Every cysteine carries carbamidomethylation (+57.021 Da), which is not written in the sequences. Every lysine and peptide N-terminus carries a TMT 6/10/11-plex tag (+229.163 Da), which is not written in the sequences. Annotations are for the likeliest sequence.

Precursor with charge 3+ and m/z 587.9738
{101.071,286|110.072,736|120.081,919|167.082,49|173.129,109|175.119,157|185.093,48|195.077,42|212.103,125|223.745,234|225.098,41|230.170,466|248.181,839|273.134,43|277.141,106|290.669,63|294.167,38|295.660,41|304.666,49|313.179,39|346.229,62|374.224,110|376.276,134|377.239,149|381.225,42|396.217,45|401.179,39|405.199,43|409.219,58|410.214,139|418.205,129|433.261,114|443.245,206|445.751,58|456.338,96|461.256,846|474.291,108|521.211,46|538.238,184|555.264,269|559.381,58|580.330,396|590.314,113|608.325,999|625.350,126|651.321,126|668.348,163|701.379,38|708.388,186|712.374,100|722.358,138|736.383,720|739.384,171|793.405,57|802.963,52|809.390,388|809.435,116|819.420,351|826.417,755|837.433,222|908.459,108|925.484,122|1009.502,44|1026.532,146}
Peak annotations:
- imm(Q), 101.071
- imm(H), 110.072
- imm(F), 120.081
- cleaved tag, 230.170
- internal HR, 294.167
- a(2)+, 346.229
- b(2)+, 374.224
- y(3)-NH3+, 401.179
- y(7)-NH3++, 405.199
- internal SALH, 409.219
- y(3)+, 418.205
- a(3)+, 433.261
- b(3)-H2O+, 443.245
- b(3)+, 461.256
- y(4)-NH3+, 538.238
- y(4)+, 555.264
- a(4)+, 580.330
- b(4)-H2O+, 590.314
- b(4)+, 608.325
- y(5)+, 668.348
- a(5)+, 708.388
- y(6)-NH3+, 722.358
- b(5)+, 736.383
- y(6)+, 739.384
- y(7)-NH3+, 809.390
- a(6)+, 809.435
- b(6)-H2O+, 819.420
- y(7)+, 826.417
- b(6)+, 837.433
- y(8)-NH3+, 908.459
- y(8)+, 925.484
- y(9)-NH3+, 1009.502
- y(9)+, 1026.532
First choice: GSSFQTVSALHREN (high, 99%)
Modified residues: only the fixed ones
Mass error: -0.7 ppm
Matched intensity: 74%
Backbone bonds with an ion: 10 of 13
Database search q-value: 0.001
Precursor neutral mass: 1760.900 Da
Order not fixed by the main ion series: G1-S2, R12-N14

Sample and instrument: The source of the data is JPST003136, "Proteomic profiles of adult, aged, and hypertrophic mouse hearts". Sample organism: Mus musculus. Left ventricles homogenized and sonicated, trypsin digested, TMT 10-plex labelled, high-pH reversed-phase fractionated; nanoLC on Easy-nLC, 120 min gradient, Q-Exactive HF DDA top 15. Sample details: strain: C57BL/6J; material: heart left ventricle. The proteins were cleaved with trypsin. Which fragmentation method? HCD.